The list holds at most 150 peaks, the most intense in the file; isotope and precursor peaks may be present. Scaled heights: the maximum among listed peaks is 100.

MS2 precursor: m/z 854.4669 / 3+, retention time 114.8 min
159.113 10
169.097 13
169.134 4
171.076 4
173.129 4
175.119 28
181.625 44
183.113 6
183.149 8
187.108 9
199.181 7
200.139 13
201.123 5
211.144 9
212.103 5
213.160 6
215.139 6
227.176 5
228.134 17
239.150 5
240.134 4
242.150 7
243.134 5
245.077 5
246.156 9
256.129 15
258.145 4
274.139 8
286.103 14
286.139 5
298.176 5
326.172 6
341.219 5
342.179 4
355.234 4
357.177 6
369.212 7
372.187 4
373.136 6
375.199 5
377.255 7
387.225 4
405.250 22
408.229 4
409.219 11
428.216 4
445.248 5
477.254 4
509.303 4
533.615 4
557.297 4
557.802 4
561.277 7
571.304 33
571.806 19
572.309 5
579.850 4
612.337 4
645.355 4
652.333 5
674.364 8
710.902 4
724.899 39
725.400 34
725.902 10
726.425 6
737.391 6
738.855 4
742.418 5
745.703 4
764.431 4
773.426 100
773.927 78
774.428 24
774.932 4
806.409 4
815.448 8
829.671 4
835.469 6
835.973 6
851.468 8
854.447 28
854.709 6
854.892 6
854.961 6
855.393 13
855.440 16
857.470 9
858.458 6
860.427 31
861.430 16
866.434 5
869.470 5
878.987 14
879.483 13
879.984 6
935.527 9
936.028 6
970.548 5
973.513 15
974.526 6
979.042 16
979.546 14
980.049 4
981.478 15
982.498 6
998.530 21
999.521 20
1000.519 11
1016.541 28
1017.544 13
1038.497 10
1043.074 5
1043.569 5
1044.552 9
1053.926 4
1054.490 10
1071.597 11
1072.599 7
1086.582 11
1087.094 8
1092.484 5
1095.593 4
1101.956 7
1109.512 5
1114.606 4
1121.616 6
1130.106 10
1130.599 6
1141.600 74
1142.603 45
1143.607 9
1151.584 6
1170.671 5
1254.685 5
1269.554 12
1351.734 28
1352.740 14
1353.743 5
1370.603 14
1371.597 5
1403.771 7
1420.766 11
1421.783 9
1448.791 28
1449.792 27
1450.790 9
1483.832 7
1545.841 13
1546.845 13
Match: QKDPSLLSFPPPLPALGELWEAR, 0.99
Mods: none
Molecular formula: C120H185N29O33
Theoretical neutral mass: 2560.3690 Da
Precursor error: +3.9 ppm
Bonds covered: 15 of 22
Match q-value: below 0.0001
Protein: Delta(14)-sterol reductase LBR (Lbr, G3GRA0)
Residues: 239-261
Organism: Cricetulus griseus
Measured neutral mass: 2560.379 Da
Order not shown by the fragments: Q1-D3, P4-S8, G17-E18
Explained peaks:
169.10  int(PA)
173.13  int(SL-CO)
175.12  y1
183.11  int(SL-H2O)
183.15  int(PL-CO)
199.18  int(LL-CO)
201.12  int(SL)
211.14  int(PL)
215.14  int(EL-CO)
227.18  int(LL)
239.15  b2-H2O
240.13  b2-NH3
242.15  int(ALG)
243.13  int(EL)
246.16  y2
298.18  int(PSL)
342.18  int(FPP)
372.19  b3
375.20  y3
405.25  int(PPPL)
428.22  int(KDPS)
445.25  int(LSFP)
557.30  b10 2+
557.80  b10 2+ iso1
561.28  y4
571.30  y10 2+
571.81  y10 2+ iso1
572.31  y10 2+ iso2
652.33  b6-NH3
674.36  y5
710.90  b13 2+
724.90  y13 2+
725.40  y13 2+ iso1
725.90  y13 2+ iso2
764.43  b7-H2O
773.43  y14 2+
773.93  y14 2+ iso1
774.43  y14 2+ iso2
774.93  y14 2+ iso3
860.43  y7
861.43  y7 iso1
869.47  b8
973.51  y8
998.53  b9-H2O
999.52  b9-NH3
1000.52  b9-NH3 iso1
1016.54  b9
1017.54  b9 iso1
1044.55  y9
1095.59  y20 2+
1141.60  y10
1142.60  y10 iso1
1143.61  y10 iso2
1254.69  y11
1351.73  y12
1352.74  y12 iso1
1353.74  y12 iso2
1448.79  y13
1449.79  y13 iso1
1450.79  y13 iso2
1545.84  y14
1546.85  y14 iso1

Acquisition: Material from Cricetulus griseus was analysed. The peptides result from digestion with trypsin. Instrument and fragmentation method: Orbitrap Eclipse, HCD.